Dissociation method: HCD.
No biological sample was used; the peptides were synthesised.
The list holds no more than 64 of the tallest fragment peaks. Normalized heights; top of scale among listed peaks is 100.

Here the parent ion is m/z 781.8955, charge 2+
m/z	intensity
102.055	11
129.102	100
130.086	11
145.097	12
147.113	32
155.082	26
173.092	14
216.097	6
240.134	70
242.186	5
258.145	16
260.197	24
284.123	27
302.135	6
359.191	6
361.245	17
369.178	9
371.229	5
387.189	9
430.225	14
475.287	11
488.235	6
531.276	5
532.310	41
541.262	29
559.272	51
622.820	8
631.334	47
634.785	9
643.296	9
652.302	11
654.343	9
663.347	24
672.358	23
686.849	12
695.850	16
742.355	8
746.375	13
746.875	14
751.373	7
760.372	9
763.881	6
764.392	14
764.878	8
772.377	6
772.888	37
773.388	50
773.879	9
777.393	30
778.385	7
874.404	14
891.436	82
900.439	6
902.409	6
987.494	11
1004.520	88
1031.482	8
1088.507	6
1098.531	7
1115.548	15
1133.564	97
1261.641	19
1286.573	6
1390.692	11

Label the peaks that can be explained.
y1 +K = 147.113, y2 +L = 260.197, y3 +T = 361.245, y4 +N = 475.287, y5 +G = 532.310, y6 +M = 663.347, y7 +N = 777.393, y8 +N = 891.436, y9 +I = 1004.520, y10 +E = 1133.564, y11 +K = 1261.641, y11++ = 631.334, y12 +E = 1390.692, y12++ = 695.850, y13++ +T = 746.375, b2 +AT = 173.092, b3 +E = 302.135, b4 +K = 430.225, b5 +E = 559.272, b6 +I = 672.358, b8 +NN = 900.439, b9 +M = 1031.482, b10 +G = 1088.507, b12++ +NT = 652.302, y1-H2O = 129.102, y1-NH3 = 130.086, y2-H2O = 242.186, y7-NH3 = 760.372, y8-NH3 = 874.404, y9-NH3 = 987.494, y10-H2O = 1115.548, y11-NH3++ = 622.820, y12-H2O++ = 686.849, b2-H2O = 155.082, b3-H2O = 284.123, b5-H2O = 541.262, b6-H2O = 654.343, b12-NH3 = 1286.573, b12-H2O++ = 643.296, a2 = 145.097, a5 = 531.276, precursor-H2O++ = 772.888, precursor-NH3++ = 773.388, NT internal = 216.097, EK-H2O internal = 240.134, EK internal = 258.145, TEK internal = 359.191, EKE-H2O internal = 369.178, KEI internal = 371.229, EKE internal = 387.189, TEKE internal = 488.235, imm. E = 102.055, y13++ 13C = 746.875

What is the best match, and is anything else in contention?
ATEKEINNMGNTLK
Estimated probability: 0.99

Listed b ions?
b2, b3, b4, b5, b6, b8, b9, b10 and b12.

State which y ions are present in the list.
y1, y2, y3, y4, y5, y6, y7, y8, y9, y10, y11, y12 and y13.